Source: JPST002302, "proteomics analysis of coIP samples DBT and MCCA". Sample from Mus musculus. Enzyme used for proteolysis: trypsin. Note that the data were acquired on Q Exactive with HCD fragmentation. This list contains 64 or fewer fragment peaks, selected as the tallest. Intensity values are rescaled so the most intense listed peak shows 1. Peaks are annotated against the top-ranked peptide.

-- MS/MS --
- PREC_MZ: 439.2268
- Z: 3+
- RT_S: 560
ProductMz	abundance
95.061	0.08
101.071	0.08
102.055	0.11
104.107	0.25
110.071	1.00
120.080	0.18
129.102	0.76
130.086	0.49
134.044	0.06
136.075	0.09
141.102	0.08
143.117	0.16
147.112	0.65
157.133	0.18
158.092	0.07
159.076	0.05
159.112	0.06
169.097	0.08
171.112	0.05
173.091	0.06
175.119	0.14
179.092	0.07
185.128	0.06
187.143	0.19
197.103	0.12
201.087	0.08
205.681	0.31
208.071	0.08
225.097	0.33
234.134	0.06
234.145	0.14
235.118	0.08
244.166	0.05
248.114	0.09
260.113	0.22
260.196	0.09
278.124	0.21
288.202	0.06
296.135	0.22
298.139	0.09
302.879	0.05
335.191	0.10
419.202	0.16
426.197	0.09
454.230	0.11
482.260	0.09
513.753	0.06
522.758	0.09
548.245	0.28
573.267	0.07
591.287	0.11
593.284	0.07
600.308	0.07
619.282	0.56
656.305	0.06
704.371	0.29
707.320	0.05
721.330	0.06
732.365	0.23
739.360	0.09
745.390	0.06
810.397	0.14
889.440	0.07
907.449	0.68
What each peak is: {"147.112": "y1 +K", "234.145": "y2 +S", "335.191": "y3 +T", "482.260": "y4 +F", "739.360": "y6 +EQ", "810.397": "y7 +A", "907.449": "y8 +P", "454.230": "y8²⁺", "522.758": "y9²⁺ +H", "185.128": "b2 +IA", "129.102": "y1-H2O", "130.086": "y1-NH3", "889.440": "y8-H2O", "513.753": "y9-H2O²⁺", "157.133": "a2", "244.166": "a3", "278.124": "ASH-H2O internal", "296.135": "ASH internal", "298.139": "PAE internal", "426.197": "PAEQ internal", "573.267": "PAEQF internal", "101.071": "imm. Q", "102.055": "imm. E", "110.071": "imm. H", "120.080": "imm. F"}
Rank 1: IASHPAEQFTSK
P(correct): 0.99
Other candidates: none close
Molecular formula: C58H90N16O19; Calculated monoisotopic mass: 1314.6568 Da; Explained intensity: 53%; Protein's organism: Mus musculus; Residues the ladder does not order: I1-A2, E7-Q8
Looks chimeric with: RFDEAIK (2+, m/z 439.74): y2 260.196, b3 419.202, b4 548.245, b5 619.282, b6 732.365